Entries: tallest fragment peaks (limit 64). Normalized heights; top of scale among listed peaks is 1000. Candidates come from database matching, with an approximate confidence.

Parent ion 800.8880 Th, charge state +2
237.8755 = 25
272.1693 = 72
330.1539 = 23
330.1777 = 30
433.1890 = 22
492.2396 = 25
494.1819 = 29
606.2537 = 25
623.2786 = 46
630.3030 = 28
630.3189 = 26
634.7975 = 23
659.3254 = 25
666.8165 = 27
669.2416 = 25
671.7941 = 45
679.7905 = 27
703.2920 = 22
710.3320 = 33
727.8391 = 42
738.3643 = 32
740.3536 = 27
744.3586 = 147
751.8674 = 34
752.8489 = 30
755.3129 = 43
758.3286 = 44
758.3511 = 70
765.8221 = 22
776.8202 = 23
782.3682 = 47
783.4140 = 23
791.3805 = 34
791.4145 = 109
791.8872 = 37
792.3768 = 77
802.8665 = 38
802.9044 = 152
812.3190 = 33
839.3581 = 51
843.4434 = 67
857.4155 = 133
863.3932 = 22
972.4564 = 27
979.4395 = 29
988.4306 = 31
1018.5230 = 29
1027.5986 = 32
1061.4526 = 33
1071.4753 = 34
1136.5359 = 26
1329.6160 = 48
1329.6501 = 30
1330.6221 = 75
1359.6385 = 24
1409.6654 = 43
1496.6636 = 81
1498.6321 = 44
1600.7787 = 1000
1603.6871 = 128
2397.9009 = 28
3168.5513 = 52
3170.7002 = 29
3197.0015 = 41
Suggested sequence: YTNLHEVPYPDPR
Chance of being right: 40%
Not ruled out: anything else [60%]
Fragment annotation:
1600.7787 → parent
744.3586 → y6
857.4155 → b7
792.3768 → parent-17^2
1330.6221 → b11 13C
272.1693 → y2
758.3511 → b6
843.4434 → y7
1329.6160 → b11
791.8872 → parent-18^2
492.2396 → b4

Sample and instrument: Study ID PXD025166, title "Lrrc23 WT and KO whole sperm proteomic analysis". The origin of the sample is Mus musculus. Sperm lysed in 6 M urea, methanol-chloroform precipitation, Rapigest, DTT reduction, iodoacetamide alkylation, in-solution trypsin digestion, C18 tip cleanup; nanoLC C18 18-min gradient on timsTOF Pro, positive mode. Sample conditions: material: sperm; genotype: Lrrc23 knockout; extract: urea lysate, trypsin digest. enzyme=trypsin. The experiment used timsTOF Pro as its mass spectrometer.